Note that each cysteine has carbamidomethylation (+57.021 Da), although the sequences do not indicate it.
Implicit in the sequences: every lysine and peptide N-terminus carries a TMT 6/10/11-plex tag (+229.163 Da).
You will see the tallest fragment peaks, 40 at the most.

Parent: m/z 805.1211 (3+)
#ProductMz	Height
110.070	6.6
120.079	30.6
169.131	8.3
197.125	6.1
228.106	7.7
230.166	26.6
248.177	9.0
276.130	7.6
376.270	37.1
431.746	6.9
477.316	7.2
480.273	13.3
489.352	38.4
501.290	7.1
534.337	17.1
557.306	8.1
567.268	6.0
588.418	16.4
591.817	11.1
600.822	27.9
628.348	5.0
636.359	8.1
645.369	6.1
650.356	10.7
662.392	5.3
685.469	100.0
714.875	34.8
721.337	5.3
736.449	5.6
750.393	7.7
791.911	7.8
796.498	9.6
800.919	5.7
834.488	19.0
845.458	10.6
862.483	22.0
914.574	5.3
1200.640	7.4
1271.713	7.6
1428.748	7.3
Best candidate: RDITFPPGSVEATQPVLK (firm)
Modifications: only the fixed ones; Molecular formula: C104[13C]8H183N25[15N]2O31; Mass error: -15.2 ppm; Backbone bonds with an ion: 13 of 17; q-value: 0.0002; Observed mass: 2412.341 Da; Order not shown by the fragments: R1-D2, I3-F5, P7-G8
Assigned peaks: 120.079 [immonium F] | 169.131 [internal PV-CO] | 197.125 [internal PV] | 230.166 [whole tag] | 376.270 [y1] | 431.746 [b5++] | 480.273 [b6++] | 489.352 [y2] | 501.290 [b2] | 557.306 [b8++] | 567.268 [internal PPGSVE] | 588.418 [y3] | 591.817 [b9-H2O++] | 600.822 [b9++] | 650.356 [b10++] | 685.469 [y4] | 714.875 [b11++] | 750.393 [b12++] | 791.911 [b13-H2O++] | 796.498 [y5-NH3] | 800.919 [b13++] | 834.488 [a5] | 845.458 [b5-NH3] | 862.483 [b5] | 914.574 [y6] | 1200.640 [b9] | 1428.748 [b11]

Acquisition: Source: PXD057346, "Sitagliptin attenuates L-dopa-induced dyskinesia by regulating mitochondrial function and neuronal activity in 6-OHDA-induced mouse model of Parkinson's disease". Origin (species): Mus musculus. Sample details: run type: fraction series; material: striatum; mixed conditions: vehicle + L-dopa and sitagliptin + L-dopa; fraction: fraction 05. Protein digestion was performed with trypsin. How were the spectra acquired? On Orbitrap Exploris 240, using HCD.